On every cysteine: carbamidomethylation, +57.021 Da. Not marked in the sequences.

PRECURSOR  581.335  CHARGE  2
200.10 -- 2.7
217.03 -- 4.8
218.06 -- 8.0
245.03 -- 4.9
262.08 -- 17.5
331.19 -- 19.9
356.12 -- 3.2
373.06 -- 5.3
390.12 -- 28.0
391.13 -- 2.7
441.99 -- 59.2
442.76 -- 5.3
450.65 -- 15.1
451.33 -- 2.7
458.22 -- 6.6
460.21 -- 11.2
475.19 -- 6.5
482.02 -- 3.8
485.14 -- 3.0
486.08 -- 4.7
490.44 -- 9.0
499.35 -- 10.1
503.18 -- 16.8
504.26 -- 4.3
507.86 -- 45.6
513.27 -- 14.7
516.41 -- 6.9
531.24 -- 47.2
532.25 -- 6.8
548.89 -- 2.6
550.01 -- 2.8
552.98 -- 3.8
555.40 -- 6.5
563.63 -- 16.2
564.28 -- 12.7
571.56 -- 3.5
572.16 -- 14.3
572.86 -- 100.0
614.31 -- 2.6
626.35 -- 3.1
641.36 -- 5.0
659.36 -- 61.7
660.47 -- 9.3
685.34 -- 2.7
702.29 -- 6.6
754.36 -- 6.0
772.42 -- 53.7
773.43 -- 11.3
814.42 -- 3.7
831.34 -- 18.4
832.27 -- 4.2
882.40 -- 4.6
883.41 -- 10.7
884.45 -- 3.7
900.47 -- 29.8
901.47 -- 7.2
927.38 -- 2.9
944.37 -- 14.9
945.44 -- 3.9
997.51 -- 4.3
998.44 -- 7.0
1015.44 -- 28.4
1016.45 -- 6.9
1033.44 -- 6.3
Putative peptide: FNQIKAELAK (confident, 99%)
Calculated mass: 1160.6554 Da; Matched intensity: 68%; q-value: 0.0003; Measured neutral mass: 1160.655 Da; Order not shown by the fragments: none
Peaks accounted for:
200.10 -- 2.7 = y2-H2O
217.03 -- 4.8 = unassigned
218.06 -- 8.0 = y2
245.03 -- 4.9 = b2-NH3
262.08 -- 17.5 = b2
331.19 -- 19.9 = y3
356.12 -- 3.2 = unassigned
373.06 -- 5.3 = b3-NH3
390.12 -- 28.0 = b3
391.13 -- 2.7 = b3 M+1
441.99 -- 59.2 = unassigned
442.76 -- 5.3 = unassigned
450.65 -- 15.1 = y8++
451.33 -- 2.7 = unassigned
458.22 -- 6.6 = unassigned
460.21 -- 11.2 = y4
475.19 -- 6.5 = a4
482.02 -- 3.8 = unassigned
485.14 -- 3.0 = b4-H2O
486.08 -- 4.7 = b4-NH3
490.44 -- 9.0 = unassigned
499.35 -- 10.1 = unassigned
503.18 -- 16.8 = b4
504.26 -- 4.3 = b4 M+1
507.86 -- 45.6 = y9++
513.27 -- 14.7 = y5-H2O
516.41 -- 6.9 = unassigned
531.24 -- 47.2 = y5
532.25 -- 6.8 = y5 M+1
548.89 -- 2.6 = unassigned
550.01 -- 2.8 = unassigned
552.98 -- 3.8 = unassigned
555.40 -- 6.5 = unassigned
563.63 -- 16.2 = unassigned
564.28 -- 12.7 = unassigned
571.56 -- 3.5 = unassigned
572.16 -- 14.3 = parent-H2O++
572.86 -- 100.0 = unassigned
614.31 -- 2.6 = b5-NH3
626.35 -- 3.1 = unassigned
641.36 -- 5.0 = y6-H2O
659.36 -- 61.7 = y6
660.47 -- 9.3 = y6 M+1
685.34 -- 2.7 = b6-NH3
702.29 -- 6.6 = b6
754.36 -- 6.0 = y7-H2O
772.42 -- 53.7 = y7
773.43 -- 11.3 = y7 M+1
814.42 -- 3.7 = b7-NH3
831.34 -- 18.4 = b7
832.27 -- 4.2 = b7 M+1
882.40 -- 4.6 = y8-H2O
883.41 -- 10.7 = y8-NH3
884.45 -- 3.7 = y8-NH3 M+1
900.47 -- 29.8 = y8
901.47 -- 7.2 = y8 M+1
927.38 -- 2.9 = b8-NH3
944.37 -- 14.9 = b8
945.44 -- 3.9 = b8 M+1
997.51 -- 4.3 = unassigned
998.44 -- 7.0 = b9-NH3
1015.44 -- 28.4 = b9
1016.45 -- 6.9 = b9 M+1
1033.44 -- 6.3 = unassigned

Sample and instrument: Recorded for this sample: run type: standard; material: synthetic tryptic peptide pool. Mass spectrometer Orbitrap Fusion ETD, fragmentation CID. Fragment masses are of low resolution, good to about 0.5 m/z. Sample: chemically synthesised peptides.